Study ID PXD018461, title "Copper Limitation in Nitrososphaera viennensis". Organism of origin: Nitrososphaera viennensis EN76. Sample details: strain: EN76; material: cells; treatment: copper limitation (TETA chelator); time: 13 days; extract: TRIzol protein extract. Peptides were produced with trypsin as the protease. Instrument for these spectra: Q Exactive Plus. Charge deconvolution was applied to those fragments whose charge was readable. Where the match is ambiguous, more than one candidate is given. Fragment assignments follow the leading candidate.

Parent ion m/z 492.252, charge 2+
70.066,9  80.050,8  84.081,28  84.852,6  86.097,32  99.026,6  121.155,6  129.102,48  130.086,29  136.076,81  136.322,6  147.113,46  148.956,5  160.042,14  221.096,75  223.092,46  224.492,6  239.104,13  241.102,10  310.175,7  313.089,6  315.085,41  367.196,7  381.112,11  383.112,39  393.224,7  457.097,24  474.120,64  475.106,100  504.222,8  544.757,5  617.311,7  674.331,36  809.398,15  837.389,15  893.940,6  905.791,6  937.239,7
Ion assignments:
y1 +K: 147.11
y2 +Y: 310.18
y3 +G: 367.20
b4: 504.22
b5 +I: 617.31
b6 +G: 674.33
b7 +Y: 837.39
y1-H2O: 129.10
y1-NH3: 130.09
a7: 809.40
Imm-K-NH3: 84.08
Imm-L/I: 86.10
Imm-Y: 136.08
Suggested sequence: RMDTIGYK
ID confidence: probable
Calculated mass: 982.4906 Da; Bond coverage: 4 of 7; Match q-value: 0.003; Protein match: DNA/RNA-binding protein Alba (albA, A0A060HMU9); Protein positions: 63-70; Protein's organism: Nitrososphaera viennensis; Order not fixed by the main ion series: R1-T4